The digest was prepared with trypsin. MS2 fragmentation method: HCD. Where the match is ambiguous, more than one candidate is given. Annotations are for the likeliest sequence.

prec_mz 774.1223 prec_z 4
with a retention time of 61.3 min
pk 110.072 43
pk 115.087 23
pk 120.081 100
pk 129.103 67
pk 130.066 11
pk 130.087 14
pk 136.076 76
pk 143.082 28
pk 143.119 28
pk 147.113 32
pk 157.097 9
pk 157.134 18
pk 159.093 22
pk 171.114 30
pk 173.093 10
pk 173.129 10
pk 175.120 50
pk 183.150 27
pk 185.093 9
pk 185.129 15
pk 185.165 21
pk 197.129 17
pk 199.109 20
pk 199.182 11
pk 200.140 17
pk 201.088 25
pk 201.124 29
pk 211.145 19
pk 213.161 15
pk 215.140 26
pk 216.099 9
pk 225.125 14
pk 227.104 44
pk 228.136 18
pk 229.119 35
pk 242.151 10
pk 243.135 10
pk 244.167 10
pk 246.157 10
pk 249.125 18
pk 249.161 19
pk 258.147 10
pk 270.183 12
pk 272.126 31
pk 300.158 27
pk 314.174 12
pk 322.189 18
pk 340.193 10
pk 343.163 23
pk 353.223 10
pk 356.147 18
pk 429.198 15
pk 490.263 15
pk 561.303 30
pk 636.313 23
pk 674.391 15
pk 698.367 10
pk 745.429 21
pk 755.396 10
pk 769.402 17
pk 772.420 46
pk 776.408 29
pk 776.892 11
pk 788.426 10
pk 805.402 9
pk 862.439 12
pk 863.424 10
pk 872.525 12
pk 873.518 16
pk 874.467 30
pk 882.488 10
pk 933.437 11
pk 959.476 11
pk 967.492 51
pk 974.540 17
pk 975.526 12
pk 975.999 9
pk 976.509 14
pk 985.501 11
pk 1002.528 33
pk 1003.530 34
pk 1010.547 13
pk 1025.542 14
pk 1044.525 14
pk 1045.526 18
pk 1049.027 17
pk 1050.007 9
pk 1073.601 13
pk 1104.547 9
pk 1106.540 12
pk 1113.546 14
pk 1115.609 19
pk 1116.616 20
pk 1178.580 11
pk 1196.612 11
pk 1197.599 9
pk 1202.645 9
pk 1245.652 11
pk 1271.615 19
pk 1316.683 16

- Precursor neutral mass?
  The neutral mass is 3092.460 Da, from (m/z − 1.00728) × 4.

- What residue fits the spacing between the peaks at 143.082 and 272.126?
  The gap amounts to 129.044; the matching residue is glutamate (E) at residue mass 129.043.

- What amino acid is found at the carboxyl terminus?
  R, arginine.

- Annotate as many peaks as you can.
  110.072: imm. H
115.087: a2
120.081: imm. F
136.076: imm. Y
143.082: b2
159.093: imm. W
175.120: y1
246.157: y2
272.126: b3
300.158: int(LAD)
314.174: int(EAL)
322.189: int(IAH)
343.163: b4
356.147: int(PEE)
561.303: y5
698.367: y6
769.402: y7
805.402: y13²⁺
882.488: y8
967.492: y16²⁺
1010.547: y9
1049.027: y17²⁺
1104.547: y18-H2O²⁺
1113.546: y18²⁺
1196.612: y10

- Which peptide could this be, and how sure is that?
  * AAEALADPEEYPNLFEHWQIAHSVEAR (0.99)

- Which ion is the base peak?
  m/z 120.081 is due to imm. F, that is, the immonium ion of phenylalanine.

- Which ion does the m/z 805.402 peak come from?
  m/z 805.402 is assigned as y13²⁺, that is, the last 13 residues (FEHWQIAHSVEAR), charge 2+.

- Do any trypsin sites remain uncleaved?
  There are none.

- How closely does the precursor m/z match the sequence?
  theoretical_mz=774.1230; error=-0.9 ppm.